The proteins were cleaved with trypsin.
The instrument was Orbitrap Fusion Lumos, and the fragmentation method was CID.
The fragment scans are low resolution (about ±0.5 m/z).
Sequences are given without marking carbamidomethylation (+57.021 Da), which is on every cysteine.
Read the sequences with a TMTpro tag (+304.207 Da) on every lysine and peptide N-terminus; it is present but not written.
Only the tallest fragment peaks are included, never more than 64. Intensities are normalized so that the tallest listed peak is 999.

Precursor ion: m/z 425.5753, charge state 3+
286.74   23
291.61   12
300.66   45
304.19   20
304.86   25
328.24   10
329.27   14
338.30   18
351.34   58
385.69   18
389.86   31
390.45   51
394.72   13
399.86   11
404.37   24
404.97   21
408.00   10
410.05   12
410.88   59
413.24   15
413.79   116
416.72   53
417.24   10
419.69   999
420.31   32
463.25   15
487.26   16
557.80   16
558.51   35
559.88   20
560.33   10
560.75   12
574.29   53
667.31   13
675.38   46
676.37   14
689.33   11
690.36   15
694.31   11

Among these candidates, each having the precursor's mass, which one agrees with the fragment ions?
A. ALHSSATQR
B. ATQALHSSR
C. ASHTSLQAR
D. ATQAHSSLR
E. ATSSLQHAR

It's C: ASHTSLQAR. The matched b and y ions number 2 for A, 3 for B, 8 for C, 3 for D and 1 for E.

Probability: 0.95
What each peak is:
* 351.34 = b4 2+
* 419.69 = p-H2O 3+
* 574.29 = y5
* 675.38 = y6
* 676.37 = y6 isotope